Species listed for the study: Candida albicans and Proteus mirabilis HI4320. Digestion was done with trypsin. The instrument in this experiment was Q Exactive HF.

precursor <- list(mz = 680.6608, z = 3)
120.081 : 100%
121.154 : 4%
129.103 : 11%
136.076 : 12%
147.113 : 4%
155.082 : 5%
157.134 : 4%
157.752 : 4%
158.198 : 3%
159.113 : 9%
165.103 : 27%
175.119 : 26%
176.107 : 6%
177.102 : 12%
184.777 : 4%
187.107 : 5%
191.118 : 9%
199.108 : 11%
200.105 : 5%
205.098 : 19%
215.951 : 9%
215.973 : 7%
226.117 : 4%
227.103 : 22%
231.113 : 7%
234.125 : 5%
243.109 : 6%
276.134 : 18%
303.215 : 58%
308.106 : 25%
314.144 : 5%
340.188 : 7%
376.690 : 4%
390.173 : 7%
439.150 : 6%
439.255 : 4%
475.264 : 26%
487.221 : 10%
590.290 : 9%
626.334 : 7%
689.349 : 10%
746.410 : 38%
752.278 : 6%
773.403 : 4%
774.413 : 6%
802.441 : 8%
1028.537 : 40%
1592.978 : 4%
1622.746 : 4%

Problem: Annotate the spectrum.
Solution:
175.119	y1 +R
303.215	y2 +K
475.264	y4 +GD
590.290	y5 +D
689.349	y6 +V
802.441	y7 +I
1028.537	y9 +PE
308.106	b2 +FC(+57.02)
439.150	b3 +M
752.278	b6 +AQN
1622.746	b14
199.108	int PE-CO
200.105	int AQ
227.103	int PE
243.109	int QN
314.144	int AQN
340.188	int LPE
439.255	int PEIV
120.081	immonium F

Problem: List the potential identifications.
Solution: FC(+57.02)MAQNFLPEIVDGDKR (confidence 99%)